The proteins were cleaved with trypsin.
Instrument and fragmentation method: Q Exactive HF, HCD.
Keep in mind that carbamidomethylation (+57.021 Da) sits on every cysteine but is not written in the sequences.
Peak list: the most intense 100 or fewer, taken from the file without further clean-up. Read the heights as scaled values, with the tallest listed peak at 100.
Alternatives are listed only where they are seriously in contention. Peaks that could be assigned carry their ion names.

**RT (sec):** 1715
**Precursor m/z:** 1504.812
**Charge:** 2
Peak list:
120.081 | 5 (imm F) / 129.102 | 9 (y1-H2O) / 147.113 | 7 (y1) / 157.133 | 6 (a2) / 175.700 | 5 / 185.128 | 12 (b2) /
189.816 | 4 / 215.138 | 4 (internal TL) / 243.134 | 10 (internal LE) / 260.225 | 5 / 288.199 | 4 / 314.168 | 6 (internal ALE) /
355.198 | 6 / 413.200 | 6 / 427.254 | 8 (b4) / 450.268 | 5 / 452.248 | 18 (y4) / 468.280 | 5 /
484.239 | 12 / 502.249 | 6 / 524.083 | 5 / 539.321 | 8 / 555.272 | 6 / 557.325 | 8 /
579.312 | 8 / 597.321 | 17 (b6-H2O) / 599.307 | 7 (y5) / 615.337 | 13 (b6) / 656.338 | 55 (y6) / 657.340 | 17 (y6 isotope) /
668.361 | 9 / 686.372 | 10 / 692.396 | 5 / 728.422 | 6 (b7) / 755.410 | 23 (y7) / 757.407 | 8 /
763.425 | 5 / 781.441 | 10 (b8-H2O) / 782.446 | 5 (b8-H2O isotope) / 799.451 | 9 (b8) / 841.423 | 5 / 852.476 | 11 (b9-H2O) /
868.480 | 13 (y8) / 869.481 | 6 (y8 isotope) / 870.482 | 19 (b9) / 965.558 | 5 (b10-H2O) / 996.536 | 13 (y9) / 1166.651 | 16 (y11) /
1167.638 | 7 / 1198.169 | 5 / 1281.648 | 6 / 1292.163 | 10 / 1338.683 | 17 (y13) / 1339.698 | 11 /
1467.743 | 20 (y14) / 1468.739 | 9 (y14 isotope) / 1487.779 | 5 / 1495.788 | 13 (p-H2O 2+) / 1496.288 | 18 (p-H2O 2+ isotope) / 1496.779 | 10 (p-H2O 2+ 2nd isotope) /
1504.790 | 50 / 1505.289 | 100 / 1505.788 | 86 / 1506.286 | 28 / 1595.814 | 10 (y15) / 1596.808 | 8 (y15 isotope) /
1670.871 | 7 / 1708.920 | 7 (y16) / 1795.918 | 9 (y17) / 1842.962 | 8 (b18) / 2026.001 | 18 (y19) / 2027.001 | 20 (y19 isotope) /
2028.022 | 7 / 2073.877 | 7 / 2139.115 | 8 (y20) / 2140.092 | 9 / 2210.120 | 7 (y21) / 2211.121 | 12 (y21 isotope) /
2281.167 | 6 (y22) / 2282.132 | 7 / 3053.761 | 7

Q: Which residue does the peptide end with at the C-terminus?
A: It is lysine (K).

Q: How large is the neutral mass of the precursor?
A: M = (m/z − 1.00728) × 2 = 3007.609 Da.

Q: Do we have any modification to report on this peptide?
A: Negative.

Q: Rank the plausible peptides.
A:
1. LALESTLAAITESLKEGDAVQLVGFGTFK: high

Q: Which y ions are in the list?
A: y1, y4, y5, y6, y7, y8, y9, y11, y13, y14, y15, y16, y17, y19, y20, y21 and y22.

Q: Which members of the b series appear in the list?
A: b2, b4, b6, b7, b8, b9 and b18.

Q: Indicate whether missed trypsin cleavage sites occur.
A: After K15; 1 in total.

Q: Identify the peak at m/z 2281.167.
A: At m/z 2281.167 the ion is y22, which denotes the last 22 residues (AAITESLKEGDAVQLVGFGTFK), charge 1+.